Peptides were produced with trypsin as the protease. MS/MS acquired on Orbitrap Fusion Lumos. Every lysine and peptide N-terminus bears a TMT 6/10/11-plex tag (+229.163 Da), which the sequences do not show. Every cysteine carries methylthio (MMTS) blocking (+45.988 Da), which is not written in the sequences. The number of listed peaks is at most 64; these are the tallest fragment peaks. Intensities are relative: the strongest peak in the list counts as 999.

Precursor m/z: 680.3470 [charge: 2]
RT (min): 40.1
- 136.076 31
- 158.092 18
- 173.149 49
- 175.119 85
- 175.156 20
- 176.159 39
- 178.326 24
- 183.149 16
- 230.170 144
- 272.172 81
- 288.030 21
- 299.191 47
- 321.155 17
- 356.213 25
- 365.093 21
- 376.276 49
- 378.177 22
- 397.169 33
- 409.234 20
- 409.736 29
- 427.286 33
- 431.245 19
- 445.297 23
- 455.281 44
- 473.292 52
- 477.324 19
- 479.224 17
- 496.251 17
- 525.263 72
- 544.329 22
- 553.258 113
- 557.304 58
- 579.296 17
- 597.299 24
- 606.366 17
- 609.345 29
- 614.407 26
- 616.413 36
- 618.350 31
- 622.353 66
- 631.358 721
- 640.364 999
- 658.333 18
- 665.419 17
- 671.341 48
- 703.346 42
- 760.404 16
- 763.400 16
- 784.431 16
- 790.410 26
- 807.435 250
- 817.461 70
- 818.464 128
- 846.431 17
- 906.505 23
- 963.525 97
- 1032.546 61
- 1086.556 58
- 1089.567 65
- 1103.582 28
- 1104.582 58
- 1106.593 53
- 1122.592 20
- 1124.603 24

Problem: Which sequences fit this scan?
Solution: S(ph)GVPLTTGYR - secure

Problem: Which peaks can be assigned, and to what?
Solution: y1 +R = 175.119; y4 +TGY = 496.251; y5 +T = 597.299; y7 +PL = 807.435; y8 +V = 906.505; y9 +G = 963.525; b1 +S(ph) = 397.169; b3 +GV = 553.258; b5 +PL = 763.400; y1-17 = 158.092; y2-17 = 321.155; y3-17 = 378.177; y4-17 = 479.224; y7-17 = 790.410; b2-98 = 356.213; b3-98 = 455.281; b5-98 = 665.419; b6-18 = 846.431; a3 = 525.263; precursor-98^2+ = 631.358; precursor-18^2+ = 671.341; immonium Y = 136.076; cleaved tag = 230.170